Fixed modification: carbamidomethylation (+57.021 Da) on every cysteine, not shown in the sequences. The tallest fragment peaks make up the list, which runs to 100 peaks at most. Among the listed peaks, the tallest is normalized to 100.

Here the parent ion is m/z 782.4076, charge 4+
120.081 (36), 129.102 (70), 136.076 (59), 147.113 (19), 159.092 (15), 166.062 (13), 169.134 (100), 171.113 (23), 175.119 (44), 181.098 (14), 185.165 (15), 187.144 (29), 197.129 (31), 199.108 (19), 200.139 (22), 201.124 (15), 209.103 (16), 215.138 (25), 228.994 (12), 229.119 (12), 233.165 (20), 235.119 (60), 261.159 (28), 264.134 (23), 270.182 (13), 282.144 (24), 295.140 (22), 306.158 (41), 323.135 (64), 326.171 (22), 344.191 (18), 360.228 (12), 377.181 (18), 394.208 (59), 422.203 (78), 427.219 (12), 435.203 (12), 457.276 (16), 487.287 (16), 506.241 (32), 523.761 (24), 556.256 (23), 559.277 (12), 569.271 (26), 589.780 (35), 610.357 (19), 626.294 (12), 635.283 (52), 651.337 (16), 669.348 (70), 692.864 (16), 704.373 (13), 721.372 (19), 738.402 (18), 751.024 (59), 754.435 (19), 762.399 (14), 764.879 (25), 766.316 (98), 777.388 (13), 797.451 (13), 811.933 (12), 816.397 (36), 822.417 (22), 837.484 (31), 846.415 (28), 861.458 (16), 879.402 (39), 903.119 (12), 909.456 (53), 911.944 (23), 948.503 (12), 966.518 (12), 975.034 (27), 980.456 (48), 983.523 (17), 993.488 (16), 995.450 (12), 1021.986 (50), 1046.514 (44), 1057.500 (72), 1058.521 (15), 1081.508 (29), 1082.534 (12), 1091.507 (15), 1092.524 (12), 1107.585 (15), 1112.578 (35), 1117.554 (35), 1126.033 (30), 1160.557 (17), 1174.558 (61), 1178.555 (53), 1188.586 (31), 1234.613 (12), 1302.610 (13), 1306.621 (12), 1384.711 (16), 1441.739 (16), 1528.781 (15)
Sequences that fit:
1. AKVSTPVNWEPGKEVVVGAPTTLMEAEMR - confident, 99%
Modifications: none
Formula: C137H224N36O43S2
Monoisotopic mass: 3125.5889 Da
Order not fixed by the main ion series: A1-K2, V3-T5, P6-N8, P11-E14, G18-A19
Labelled peaks:
y1+: 175.119
y2+: 306.158
y3+: 435.203
y4+: 506.241
y5+: 635.283
y6+: 766.316
y7+: 879.402
y8+: 980.456
y9+: 1081.508
y10+: 1178.555
y10++: 589.780
y12+: 1306.621
y21+++: 777.388
b2+: 200.139
b5+: 487.287
b8+: 797.451
b9+: 983.523
b10+: 1112.578
b14++: 762.399
b15++: 811.933
b16++: 861.458
b19++: 975.034
y3-H2O++: 209.103
y10-H2O+: 1160.557
b9-NH3+: 966.518
int. PGKEVV: 610.357
int. PVNWE: 626.294
W immonium: 159.092

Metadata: Sample conditions: organism: Metallosphaera javensis; material: whole cells; treatment: none (host monoculture). Proteins were subjected to digestion with trypsin. The instrument in this experiment was Orbitrap Exploris 480; ions were fragmented by HCD.